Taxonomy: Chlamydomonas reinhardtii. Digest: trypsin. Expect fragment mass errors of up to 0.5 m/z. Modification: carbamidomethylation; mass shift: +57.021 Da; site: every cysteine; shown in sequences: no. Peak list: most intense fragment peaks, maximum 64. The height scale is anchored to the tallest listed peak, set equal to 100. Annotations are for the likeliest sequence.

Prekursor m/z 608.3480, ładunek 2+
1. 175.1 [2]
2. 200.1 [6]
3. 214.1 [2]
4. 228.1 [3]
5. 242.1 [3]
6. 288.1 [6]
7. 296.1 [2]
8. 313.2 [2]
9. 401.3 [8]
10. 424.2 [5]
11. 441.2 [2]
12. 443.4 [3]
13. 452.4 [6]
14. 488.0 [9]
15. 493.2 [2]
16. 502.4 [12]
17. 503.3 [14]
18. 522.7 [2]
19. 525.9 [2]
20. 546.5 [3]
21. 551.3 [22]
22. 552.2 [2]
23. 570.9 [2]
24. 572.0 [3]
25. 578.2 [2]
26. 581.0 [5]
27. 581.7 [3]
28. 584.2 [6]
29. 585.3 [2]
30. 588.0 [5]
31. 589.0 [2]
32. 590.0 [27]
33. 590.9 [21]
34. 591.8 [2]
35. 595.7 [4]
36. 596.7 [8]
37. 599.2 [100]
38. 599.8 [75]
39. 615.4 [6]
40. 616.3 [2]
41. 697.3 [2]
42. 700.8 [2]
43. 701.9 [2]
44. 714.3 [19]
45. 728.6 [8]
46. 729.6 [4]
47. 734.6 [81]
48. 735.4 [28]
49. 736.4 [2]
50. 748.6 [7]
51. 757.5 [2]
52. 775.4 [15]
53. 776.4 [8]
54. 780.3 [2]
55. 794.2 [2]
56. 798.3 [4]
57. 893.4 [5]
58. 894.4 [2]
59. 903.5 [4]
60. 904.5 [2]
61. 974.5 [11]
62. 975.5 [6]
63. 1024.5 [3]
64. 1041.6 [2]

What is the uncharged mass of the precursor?
The value is 1214.681 Da, the product of (m/z − 1.00728) and 2.

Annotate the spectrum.
599.2: prec-H2O++; 714.3: b6; 775.4: y6; 502.4: y4; 974.5: y8; 488.0: y8++; 401.3: y3; 776.4: y6 isotope; 975.5: y8 isotope; 452.4: y7++; 288.1: y2; 615.4: y5; 584.2: b5-NH3; 424.2: b4-NH3; 903.5: y7; 798.3: b7-NH3; 1024.5: b9-NH3; 242.1: b2; 697.3: b6-NH3; 313.2: b3; 585.3: b5-NH3 isotope; 214.1: a2; 441.2: b4; 616.3: y5 isotope; 1041.6: b9; 757.5: y6-H2O; 904.5: y7 isotope; 175.1: y1

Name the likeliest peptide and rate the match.
QIAQCLTLLR
Conf.: 99%
Runners-up: none close

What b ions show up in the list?
b2, b3, b4, b6 and b9.